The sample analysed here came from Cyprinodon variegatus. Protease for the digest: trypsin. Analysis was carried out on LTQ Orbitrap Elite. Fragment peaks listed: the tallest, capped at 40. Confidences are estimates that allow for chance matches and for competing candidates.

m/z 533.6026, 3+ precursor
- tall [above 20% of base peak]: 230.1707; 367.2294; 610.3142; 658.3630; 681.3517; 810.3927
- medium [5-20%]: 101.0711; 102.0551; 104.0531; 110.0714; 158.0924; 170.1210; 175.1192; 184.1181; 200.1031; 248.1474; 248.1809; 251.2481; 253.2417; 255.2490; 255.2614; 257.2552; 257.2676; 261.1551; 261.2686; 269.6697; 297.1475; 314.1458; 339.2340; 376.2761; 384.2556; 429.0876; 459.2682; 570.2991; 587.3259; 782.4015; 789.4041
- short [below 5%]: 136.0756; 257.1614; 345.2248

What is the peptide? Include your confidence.
  (tmt)-HQDAEMAQNAVR: 0.99

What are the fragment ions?
101.0711 immonium Q, 102.0551 immonium E, 104.0531 immonium M, 110.0714 immonium H, 158.0924 y1-17, 175.1192 y1, 184.1181 b1^2, 200.1031 AQ internal, 230.1707 cleaved tag, 248.1474 b2^2, 257.1614 y2-17, 297.1475 b3-17^2, 314.1458 AQN internal, 339.2340 a1, 345.2248 y3, 367.2294 b1, 459.2682 y4, 570.2991 y5-17, 587.3259 y5, 610.3142 b3, 658.3630 y6, 681.3517 b4, 782.4015 a5, 789.4041 y7, 810.3927 b5

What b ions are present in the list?
b1, b2, b3, b4 and b5.

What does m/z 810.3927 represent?
You are looking at b5 at m/z 810.3927, which corresponds to the first 5 residues (HQDAE), charge 1+.